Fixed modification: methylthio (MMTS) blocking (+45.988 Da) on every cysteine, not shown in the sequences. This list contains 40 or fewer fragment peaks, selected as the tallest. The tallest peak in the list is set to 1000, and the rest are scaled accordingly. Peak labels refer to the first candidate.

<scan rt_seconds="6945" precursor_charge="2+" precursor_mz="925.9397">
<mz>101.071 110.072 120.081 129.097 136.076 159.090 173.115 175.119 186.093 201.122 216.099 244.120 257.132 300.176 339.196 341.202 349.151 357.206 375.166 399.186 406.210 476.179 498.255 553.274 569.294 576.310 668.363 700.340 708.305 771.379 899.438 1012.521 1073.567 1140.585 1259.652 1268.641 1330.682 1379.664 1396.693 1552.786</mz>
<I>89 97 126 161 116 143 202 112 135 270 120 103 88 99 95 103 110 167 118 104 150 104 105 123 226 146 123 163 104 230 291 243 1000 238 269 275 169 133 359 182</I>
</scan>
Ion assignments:
406.210 → y4+
576.310 → y6+
1073.567 → y11+
1259.652 → y12+
1330.682 → y13+
201.122 → y2-NH3+
216.099 → a3+
349.151 → internal ANY
399.186 → internal PTAE
498.255 → internal PTAEV
569.294 → internal PTAEVA
136.076 → Y immonium
159.090 → W immonium
Possible peptides:
* GDANYAWPTAEVAVMGAK	good, 90%
Modifications: none
Intensity explained: 41%
Cleavages seen: 5 of 17
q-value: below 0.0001
Source protein: Propionyl-CoA carboxylase beta chain, mitochondrial (PCCB, A0A8V0ZX51)
Protein's organism: Gallus gallus
Neutral mass: 1849.865 Da
Order not shown by the fragments: G1-Y5, P8-V12, A13-V14, M15-K18

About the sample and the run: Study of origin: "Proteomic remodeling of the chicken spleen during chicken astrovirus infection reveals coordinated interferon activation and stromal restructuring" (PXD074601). The specimen is from Gallus gallus. Recorded for this sample: strain: specific-pathogen-free White Leghorn; material: spleen; time: 4 days post-infection. The peptides come from proteins digested with trypsin. Spectra were acquired on Q Exactive.